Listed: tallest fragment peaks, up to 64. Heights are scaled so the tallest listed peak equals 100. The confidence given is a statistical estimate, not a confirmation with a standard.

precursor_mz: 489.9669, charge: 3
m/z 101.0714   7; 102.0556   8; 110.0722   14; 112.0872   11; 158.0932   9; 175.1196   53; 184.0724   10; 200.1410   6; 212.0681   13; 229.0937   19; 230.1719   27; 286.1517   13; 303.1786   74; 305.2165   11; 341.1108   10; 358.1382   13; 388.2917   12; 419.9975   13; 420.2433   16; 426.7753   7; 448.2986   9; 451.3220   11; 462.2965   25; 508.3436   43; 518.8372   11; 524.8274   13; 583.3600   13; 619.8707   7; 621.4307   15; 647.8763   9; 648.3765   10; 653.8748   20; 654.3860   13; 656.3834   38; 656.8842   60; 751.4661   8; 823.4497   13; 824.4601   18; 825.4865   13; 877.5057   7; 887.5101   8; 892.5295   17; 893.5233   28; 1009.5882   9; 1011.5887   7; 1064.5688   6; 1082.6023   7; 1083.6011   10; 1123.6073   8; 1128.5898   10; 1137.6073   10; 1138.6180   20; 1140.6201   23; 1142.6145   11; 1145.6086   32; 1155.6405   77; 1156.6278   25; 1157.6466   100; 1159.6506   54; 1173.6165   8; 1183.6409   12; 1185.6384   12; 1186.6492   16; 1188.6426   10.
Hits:
- (+304.21)-DK(+304.21)ALEQR (very high)
Chemical formula: C51[13C]14H112N14[15N]4O19; Mass error: +5.9 ppm; Matched intensity: 22%; Bond coverage: 6 of 6; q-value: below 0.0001; From protein: Microtubule-associated protein 1A (Map1a, Q9QYR6); Location: 1431-1437; Protein's organism: Mus musculus
Assignments: {"imm. Q": 101.0714, "imm. E": 102.0556, "imm. R-NH3": 112.0872, "y1-NH3": 158.0932, "y1": 175.1196, "y2-NH3": 286.1517, "y2": 303.1786, "intact tag": 305.2165, "b1": 420.2433, "b2^2": 426.7753, "b3^2": 462.2965, "b4^2": 518.8372, "y6^2": 524.8274, "b5^2": 583.3600}

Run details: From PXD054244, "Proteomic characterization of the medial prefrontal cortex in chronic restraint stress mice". Sample: Mus musculus. Conditions of this sample: material: medial prefrontal cortex. The proteins underwent trypsin digestion. Note that the instrument was Orbitrap Fusion Lumos.